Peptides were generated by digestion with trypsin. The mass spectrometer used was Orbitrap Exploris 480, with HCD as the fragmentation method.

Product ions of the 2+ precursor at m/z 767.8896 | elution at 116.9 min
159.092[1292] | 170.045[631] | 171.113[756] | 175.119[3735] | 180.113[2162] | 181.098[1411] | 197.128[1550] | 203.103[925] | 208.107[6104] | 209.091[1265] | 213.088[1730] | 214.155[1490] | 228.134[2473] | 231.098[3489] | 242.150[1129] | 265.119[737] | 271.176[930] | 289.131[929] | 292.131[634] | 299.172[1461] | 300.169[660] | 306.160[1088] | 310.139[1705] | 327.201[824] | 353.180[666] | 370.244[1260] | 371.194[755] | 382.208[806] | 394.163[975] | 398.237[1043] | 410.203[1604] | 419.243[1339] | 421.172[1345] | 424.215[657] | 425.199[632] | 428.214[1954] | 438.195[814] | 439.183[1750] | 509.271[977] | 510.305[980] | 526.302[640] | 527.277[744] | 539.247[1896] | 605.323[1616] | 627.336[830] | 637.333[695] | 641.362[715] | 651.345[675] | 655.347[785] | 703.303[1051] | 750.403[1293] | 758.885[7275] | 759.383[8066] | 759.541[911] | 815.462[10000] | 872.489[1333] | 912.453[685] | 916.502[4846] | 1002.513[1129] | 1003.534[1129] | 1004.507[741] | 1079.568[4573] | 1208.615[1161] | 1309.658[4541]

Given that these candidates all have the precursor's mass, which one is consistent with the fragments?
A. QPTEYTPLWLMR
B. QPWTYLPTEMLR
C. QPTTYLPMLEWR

A, that is, QPTEYTPLWLMR. b and y ions with a match: 9 for A, 4 for B and 5 for C.

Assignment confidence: 99%
Assigned peaks: y6 = 815.462; prec-NH3++ = 759.383; prec-H2O++ = 758.885; b2-H2O = 208.107; y7 = 916.502; y8 = 1079.568; y10 = 1309.658; y1 = 175.119; TE internal = 231.098; b4-NH3 = 439.183; TE-H2O internal = 213.088; b3-NH3 = 310.139; y4 = 605.323; a3 = 299.172; y3 = 419.243; imm W = 159.092; b2-NH3 = 209.091; y9 = 1208.615; y2 = 306.160; b6-NH3 = 703.303; PLWL internal = 510.305; TEY internal = 394.163; y2-NH3 = 289.131; TE-CO internal = 203.103; b4-H2O = 438.195; YT internal = 265.119; b8-H2O = 912.453; LW internal = 300.169